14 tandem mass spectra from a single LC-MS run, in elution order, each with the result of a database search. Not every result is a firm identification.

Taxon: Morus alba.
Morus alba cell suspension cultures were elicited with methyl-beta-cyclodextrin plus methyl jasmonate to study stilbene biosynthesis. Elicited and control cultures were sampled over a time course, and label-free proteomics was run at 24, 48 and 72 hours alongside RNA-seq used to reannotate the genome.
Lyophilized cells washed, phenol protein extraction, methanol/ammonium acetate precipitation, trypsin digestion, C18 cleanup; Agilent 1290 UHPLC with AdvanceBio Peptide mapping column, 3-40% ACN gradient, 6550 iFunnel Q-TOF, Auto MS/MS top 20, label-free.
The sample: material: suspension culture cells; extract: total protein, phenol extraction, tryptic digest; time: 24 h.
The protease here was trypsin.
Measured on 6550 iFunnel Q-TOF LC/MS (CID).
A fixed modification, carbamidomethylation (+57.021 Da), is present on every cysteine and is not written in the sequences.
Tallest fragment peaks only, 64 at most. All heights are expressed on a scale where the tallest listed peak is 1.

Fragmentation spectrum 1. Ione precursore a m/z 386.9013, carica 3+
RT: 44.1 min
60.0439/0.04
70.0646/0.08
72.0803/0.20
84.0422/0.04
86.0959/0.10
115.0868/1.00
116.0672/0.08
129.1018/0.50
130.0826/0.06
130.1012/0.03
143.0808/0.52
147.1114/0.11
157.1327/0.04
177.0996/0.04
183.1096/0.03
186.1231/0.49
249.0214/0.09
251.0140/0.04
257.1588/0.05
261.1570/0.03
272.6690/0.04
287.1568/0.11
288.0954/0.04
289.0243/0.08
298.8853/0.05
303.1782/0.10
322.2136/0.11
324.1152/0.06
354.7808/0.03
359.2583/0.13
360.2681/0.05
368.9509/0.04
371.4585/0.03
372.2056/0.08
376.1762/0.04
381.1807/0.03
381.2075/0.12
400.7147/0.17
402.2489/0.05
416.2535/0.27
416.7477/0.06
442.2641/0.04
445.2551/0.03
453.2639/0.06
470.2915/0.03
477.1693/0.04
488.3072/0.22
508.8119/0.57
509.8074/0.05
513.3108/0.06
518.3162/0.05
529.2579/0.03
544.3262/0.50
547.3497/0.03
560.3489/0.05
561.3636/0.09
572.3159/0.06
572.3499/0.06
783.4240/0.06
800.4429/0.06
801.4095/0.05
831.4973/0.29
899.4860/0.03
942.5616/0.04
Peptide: AAGKPFVEVLK, probability 99%
Theoretical neutral mass: 1157.6808 Da
Matched intensity: 70%
Peak labels: imm(P) at 70.0646, imm(V) at 72.0803, imm(L/I) at 86.0959, a2 at 115.0868, y1-H2O at 129.1018, b2 at 143.0808, y1 at 147.1114, internal GK at 186.1231, internal AGK at 257.1588, y3 at 359.2583, b8(2+) at 400.7147, y7(2+) at 416.2535, y4-H2O at 470.2915, y4 at 488.3072, y9(2+) at 508.8119, y10(2+) at 544.3262, b6 at 572.3159, b8 at 800.4429, y7 at 831.4973, b9 at 899.4860, y8-NH3 at 942.5616

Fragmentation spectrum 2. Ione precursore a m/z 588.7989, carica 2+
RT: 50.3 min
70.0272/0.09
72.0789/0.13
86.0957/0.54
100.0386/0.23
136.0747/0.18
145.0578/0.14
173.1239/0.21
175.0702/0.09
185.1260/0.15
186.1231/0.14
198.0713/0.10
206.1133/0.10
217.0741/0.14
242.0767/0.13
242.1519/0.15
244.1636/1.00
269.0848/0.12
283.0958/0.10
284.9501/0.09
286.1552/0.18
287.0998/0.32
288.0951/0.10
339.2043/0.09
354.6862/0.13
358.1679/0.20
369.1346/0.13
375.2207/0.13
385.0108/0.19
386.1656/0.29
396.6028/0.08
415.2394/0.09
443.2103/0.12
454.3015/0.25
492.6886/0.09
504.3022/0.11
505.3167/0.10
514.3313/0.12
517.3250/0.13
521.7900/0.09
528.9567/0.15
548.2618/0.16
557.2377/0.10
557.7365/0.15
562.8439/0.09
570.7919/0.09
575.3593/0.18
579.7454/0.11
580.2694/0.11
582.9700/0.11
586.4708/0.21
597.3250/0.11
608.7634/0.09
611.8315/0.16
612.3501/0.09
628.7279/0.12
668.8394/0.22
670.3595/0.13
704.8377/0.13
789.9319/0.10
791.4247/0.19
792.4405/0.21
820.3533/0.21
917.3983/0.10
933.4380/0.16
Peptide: N[+0.9840]GNVDTAFIPK, probability 85% or NGN[+0.9840]VDTAFIPK, probability 10%
Theoretical neutral mass: 1175.5823 Da
Matched intensity: 32%
Peak labels (first sequence): imm(V) at 72.0789, imm(L/I) at 86.0957, y2 at 244.1636, b3-H2O at 269.0848, b3 at 287.0998, b4-NH3 at 369.1346, b4 at 386.1656, y5 at 575.3593, y7 at 791.4247, b8 at 820.3533, b9 at 933.4380

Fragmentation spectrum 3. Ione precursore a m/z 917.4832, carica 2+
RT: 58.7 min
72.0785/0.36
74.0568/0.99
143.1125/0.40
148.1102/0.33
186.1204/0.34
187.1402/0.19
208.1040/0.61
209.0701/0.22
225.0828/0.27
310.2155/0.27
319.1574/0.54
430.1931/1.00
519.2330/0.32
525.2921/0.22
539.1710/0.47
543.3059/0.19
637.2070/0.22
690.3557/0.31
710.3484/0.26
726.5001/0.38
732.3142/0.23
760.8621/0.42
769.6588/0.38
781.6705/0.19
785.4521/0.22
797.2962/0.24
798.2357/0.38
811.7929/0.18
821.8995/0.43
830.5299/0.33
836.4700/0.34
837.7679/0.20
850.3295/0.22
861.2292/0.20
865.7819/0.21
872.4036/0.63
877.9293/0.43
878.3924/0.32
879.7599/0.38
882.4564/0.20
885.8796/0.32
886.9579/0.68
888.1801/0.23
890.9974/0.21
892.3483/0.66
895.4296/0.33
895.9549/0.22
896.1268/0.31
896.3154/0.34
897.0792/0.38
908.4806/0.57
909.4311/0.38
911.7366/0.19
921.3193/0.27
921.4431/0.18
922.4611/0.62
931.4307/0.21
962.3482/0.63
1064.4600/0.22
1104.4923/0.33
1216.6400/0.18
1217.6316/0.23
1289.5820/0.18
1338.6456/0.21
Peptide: unknown

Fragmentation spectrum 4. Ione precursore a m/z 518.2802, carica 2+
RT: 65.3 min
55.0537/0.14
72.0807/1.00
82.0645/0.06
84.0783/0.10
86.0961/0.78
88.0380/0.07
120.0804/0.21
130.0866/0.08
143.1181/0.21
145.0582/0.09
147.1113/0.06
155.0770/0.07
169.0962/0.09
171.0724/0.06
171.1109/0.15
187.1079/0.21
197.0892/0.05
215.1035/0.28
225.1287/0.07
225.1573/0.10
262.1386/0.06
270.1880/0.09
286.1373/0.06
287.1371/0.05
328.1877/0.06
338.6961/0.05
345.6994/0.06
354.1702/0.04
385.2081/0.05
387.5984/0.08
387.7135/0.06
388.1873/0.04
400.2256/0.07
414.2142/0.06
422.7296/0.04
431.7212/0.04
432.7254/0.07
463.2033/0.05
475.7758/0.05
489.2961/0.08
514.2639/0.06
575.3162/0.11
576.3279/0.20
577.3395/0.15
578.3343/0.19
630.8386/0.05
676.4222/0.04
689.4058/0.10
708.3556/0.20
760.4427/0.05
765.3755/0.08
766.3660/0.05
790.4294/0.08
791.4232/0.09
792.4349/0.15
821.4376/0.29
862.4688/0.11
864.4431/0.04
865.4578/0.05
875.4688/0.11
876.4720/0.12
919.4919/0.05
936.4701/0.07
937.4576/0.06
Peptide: GLVDFLQDK selected as M+1, probability 55% or something unlisted, probability 45%
Peak labels: imm(V) at 72.0807, imm(L/I) at 86.0961, imm(D) at 88.0380, imm(F) at 120.0804, y1-NH3 at 130.0866, a2 at 143.1181, y1 at 147.1113, b2 at 171.1109, y2 at 262.1386, internal LVD at 328.1877, b4 at 385.2081, y7(2+) at 432.7254, b5-H2O at 514.2639, y6 at 765.3755, y7 at 864.4431

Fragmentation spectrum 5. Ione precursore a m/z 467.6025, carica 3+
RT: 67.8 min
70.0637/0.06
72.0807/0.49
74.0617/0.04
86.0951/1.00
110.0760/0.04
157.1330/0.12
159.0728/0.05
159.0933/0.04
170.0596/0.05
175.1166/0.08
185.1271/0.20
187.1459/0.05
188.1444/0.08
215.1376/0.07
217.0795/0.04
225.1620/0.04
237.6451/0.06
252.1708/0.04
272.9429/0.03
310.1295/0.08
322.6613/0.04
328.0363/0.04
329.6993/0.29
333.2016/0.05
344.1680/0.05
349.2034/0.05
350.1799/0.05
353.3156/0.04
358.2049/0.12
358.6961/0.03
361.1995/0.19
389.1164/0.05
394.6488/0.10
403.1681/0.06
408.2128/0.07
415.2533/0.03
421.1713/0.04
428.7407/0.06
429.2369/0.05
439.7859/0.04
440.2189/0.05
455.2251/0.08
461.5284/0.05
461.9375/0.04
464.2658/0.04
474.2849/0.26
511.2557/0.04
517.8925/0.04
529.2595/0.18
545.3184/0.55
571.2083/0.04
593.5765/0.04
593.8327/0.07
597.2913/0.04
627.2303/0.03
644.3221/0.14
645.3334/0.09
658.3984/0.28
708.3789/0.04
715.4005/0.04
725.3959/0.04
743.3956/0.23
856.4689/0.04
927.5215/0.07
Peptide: no reliable match

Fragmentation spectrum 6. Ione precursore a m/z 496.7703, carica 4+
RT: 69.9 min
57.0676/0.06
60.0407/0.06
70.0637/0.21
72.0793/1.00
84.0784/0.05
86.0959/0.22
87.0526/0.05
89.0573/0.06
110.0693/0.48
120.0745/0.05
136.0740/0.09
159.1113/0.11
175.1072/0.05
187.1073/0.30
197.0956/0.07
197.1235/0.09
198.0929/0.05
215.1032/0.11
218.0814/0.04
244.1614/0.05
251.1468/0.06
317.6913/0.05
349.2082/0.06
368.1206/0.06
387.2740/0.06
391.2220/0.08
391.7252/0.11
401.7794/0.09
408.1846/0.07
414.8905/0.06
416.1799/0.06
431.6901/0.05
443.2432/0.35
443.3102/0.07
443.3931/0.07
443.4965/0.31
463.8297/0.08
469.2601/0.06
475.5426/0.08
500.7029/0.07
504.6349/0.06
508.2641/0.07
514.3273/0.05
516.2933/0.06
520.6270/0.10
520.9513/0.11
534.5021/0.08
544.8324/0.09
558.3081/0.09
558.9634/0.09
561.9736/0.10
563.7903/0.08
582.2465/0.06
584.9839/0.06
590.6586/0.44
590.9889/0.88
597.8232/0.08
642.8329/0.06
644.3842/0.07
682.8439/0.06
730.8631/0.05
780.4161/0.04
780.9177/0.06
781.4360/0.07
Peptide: [+27.9949]-SVPLHEVYLHHWALVR, probability 35% or S[+27.9949]VPLHEVYLHHWALVR, probability 20% or something unlisted, probability 45%
Peak labels (first sequence): imm(P) at 70.0637, imm(V) at 72.0793, imm(L/I) at 86.0959, imm(H) at 110.0693, imm(Y) at 136.0740, a2 at 187.1073, b2-H2O at 197.0956, b2 at 215.1032, y3 at 387.2740, y6(2+) at 391.2220, y14(4+) at 443.2432, y14(4+) M+1 at 443.4965, internal HWAL at 508.2641, y8(2+) at 516.2933, y13(3+) at 558.3081, y14(3+) at 590.6586, y14(3+) M+1 at 590.9889, y9(2+) at 597.8232, y5 at 644.3842, y12(2+) at 780.4161, y12(2+) M+1 at 780.9177, y6 at 781.4360

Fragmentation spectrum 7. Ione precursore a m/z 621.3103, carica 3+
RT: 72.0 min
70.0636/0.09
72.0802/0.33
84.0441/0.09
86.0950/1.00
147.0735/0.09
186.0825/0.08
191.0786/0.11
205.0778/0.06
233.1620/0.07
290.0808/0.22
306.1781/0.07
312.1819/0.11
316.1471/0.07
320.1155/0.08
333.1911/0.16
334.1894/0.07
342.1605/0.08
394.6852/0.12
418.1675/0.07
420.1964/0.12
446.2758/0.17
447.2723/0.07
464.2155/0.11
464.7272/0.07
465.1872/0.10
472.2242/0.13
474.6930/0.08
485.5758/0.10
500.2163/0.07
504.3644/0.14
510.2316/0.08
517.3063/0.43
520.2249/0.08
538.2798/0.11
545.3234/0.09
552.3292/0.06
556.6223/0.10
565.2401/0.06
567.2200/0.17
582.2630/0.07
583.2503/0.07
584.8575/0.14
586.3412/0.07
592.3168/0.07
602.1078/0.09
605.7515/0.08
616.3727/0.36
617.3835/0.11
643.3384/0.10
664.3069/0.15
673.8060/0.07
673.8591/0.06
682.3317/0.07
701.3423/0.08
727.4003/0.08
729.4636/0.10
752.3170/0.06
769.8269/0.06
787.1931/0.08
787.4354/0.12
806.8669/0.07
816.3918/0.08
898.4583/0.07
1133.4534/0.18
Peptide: none found

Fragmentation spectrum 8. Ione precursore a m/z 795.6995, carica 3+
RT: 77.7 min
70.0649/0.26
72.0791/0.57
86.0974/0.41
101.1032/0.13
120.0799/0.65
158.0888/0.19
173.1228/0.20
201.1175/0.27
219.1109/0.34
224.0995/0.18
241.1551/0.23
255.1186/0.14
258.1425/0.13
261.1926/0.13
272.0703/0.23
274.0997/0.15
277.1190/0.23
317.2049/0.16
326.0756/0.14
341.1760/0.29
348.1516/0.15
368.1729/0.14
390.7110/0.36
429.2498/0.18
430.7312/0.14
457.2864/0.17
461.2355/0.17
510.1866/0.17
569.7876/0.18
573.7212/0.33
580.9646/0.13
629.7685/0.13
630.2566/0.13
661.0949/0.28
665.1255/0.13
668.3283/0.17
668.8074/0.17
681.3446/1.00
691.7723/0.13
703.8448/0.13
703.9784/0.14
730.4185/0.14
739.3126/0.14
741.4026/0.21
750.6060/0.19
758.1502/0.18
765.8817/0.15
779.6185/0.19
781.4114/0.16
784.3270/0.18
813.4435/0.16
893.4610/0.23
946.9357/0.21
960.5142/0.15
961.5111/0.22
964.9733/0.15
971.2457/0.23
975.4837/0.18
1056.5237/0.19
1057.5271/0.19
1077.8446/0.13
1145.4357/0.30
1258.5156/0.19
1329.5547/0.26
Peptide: CQ[-17.0265]ADSGSTHFALAFEVPGGWHK, probability 30% or something unlisted, probability 70%
Peak labels: imm(P) at 70.0649, imm(V) at 72.0791, imm(L/I) at 86.0974, imm(F) at 120.0799, b2 at 272.0703, b3-NH3 at 326.0756, y6(2+) at 341.1760, y7(2+) at 390.7110, b12(2+) at 629.7685, y6 at 681.3446, y9 at 1056.5237, y20(2+) at 1057.5271, b11 at 1145.4357, b12 at 1258.5156, b13 at 1329.5547

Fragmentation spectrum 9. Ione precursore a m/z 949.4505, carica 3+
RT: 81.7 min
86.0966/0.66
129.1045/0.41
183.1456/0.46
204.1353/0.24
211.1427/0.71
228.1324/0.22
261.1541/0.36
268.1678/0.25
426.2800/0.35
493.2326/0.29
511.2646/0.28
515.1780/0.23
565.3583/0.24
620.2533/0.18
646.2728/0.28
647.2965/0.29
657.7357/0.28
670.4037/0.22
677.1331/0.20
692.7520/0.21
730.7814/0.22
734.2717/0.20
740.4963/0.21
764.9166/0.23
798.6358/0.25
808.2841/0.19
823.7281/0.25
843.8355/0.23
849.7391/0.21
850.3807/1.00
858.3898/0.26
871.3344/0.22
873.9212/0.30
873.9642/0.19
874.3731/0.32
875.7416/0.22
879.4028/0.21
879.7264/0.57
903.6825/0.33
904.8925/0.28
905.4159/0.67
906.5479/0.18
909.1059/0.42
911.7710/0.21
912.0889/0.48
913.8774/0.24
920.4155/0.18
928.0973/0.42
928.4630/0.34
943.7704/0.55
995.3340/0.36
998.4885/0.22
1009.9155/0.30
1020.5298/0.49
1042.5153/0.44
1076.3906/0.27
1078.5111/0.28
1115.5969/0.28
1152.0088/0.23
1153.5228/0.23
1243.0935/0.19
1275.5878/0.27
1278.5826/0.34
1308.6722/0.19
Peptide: LPSPM[+15.9949]GESAVDCGSLSSLPDVSFTIGGK + a sodium ion in place of a proton (+21.982 Da) (site open), probability 40% or something unlisted, probability 60%
Peak labels: imm(L/I) at 86.0966, a2 at 183.1456, y2 at 204.1353, b2 at 211.1427, y3 at 261.1541, y26(3+) at 879.4028, precursor-NH3(3+) at 943.7704, y10 at 1020.5298, y11-H2O at 1115.5969

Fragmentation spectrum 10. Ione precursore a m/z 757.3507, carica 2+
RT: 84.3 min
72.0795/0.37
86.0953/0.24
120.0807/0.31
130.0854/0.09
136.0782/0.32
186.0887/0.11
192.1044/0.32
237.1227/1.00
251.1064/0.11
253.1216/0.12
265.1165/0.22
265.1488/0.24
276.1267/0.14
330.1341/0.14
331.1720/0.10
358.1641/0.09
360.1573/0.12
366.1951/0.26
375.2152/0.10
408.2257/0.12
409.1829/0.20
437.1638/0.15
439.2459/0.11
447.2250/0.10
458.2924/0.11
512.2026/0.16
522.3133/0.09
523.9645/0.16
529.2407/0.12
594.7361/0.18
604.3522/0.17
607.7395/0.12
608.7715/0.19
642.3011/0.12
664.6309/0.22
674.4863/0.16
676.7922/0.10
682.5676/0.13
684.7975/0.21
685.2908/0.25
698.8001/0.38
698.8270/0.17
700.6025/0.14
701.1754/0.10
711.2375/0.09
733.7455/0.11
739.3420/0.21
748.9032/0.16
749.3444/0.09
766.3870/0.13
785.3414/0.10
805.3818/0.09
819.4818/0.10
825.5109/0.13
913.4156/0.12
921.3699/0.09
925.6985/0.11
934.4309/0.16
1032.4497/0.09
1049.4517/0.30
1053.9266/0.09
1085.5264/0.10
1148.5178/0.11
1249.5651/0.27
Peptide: none found

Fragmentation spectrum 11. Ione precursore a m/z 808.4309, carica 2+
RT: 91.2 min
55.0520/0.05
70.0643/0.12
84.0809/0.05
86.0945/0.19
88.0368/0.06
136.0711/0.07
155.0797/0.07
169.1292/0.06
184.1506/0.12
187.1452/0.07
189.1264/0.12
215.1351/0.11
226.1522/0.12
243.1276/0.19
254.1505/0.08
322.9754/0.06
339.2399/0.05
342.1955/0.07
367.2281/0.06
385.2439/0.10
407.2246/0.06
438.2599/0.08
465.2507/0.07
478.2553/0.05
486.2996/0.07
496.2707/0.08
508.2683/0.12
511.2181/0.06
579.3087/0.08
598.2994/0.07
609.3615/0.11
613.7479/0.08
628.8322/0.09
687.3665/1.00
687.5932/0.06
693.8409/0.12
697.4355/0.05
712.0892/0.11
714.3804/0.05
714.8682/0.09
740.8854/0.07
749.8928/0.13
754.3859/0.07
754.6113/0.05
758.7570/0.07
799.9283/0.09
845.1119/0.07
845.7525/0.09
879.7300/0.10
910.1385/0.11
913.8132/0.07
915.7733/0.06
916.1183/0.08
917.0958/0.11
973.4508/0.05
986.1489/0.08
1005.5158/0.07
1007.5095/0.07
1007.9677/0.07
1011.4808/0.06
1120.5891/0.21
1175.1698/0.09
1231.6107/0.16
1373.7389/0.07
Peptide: ELPGVLALDEATPVAV with a sodium ion in place of a proton (+21.982 Da) (unlocalised), probability 40% or something unlisted, probability 60%
Peak labels: imm(P) at 70.0643, imm(L/I) at 86.0945, y2 at 189.1264, a2 at 215.1351, internal PGV at 254.1505, y4 at 385.2439, y5 at 486.2996, b5 at 496.2707, b6 at 609.3615, precursor-NH3(2+) at 799.9283, y10 at 1007.5095, y11 at 1120.5891, b12 at 1231.6107, y14 at 1373.7389

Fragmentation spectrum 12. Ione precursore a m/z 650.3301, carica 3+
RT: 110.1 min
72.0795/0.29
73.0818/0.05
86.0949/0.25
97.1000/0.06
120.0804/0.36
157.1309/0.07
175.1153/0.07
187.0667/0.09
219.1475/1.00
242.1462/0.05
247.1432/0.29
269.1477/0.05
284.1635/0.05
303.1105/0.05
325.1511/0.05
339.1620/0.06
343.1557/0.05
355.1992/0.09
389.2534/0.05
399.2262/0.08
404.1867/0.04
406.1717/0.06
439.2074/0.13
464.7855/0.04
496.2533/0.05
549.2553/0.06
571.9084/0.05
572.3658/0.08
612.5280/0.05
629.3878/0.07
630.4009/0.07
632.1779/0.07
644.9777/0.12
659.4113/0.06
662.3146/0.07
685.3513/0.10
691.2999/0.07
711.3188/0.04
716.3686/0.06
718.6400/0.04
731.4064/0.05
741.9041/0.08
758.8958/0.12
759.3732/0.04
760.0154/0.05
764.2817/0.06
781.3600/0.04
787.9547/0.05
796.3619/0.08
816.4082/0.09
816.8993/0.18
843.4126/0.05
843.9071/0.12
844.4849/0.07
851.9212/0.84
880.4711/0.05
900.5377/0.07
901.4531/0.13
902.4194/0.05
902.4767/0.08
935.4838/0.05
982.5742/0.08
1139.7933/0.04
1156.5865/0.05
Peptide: FVADGVFFAELNEVLTR + a sodium ion in place of a proton (+21.982 Da) (site open), probability 40% or something unlisted, probability 60%
Peak labels: imm(V) at 72.0795, imm(V) M+1 at 73.0818, imm(L/I) at 86.0949, imm(F) at 120.0804, a2 at 219.1475, b2 at 247.1432, y3 at 389.2534, y6 at 731.4064, y13(2+) at 758.8958, y14(2+) at 816.4082, y15-NH3(2+) at 843.4126, y7 at 844.4849, y15(2+) at 851.9212, y16(2+) at 901.4531

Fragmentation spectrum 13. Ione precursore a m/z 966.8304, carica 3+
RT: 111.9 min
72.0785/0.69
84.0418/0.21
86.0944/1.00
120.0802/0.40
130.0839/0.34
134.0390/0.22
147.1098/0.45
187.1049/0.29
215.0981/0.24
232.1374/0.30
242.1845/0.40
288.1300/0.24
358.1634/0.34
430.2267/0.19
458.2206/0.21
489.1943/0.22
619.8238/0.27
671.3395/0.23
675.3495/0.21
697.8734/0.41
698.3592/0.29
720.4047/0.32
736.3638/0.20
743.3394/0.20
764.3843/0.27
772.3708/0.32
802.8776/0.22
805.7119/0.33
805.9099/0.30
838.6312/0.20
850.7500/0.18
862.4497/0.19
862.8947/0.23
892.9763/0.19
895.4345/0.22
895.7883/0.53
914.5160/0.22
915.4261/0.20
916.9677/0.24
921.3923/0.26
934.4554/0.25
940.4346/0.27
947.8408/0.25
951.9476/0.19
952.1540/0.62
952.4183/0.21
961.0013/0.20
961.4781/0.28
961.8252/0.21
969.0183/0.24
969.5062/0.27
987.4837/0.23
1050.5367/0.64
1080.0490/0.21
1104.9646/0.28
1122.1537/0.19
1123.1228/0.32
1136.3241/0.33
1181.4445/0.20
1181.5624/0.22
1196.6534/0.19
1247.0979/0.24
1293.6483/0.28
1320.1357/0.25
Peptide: CWQTDPSQRPSFSSICRILRYIK, probability 30% or VDVDELKPVAAEWEVEAMPTFLFLK plus a sodium ion in place of a proton (+21.982 Da), site not determined, probability 5% or something unlisted, probability 65%
Peak labels (first sequence): imm(L/I) at 86.0944, imm(F) at 120.0802, y1-NH3 at 130.0839, y2-H2O at 242.1845, b21(2+) at 1320.1357

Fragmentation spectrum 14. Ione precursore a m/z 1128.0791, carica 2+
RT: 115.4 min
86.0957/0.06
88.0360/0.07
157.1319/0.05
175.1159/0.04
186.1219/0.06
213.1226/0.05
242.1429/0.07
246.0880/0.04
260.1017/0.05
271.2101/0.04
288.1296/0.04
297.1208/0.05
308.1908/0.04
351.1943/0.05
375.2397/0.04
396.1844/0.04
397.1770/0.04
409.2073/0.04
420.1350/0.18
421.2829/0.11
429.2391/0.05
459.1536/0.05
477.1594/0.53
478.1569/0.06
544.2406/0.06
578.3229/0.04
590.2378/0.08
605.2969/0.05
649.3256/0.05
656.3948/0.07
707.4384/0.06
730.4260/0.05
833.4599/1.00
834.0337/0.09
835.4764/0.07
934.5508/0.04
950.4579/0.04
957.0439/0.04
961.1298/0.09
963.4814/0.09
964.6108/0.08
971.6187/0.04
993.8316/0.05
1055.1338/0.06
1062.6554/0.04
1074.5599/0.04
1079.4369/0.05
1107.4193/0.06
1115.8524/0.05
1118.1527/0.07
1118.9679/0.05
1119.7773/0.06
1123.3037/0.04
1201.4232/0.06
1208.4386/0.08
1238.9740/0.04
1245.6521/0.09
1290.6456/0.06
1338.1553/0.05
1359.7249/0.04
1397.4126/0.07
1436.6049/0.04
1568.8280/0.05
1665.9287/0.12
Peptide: unknown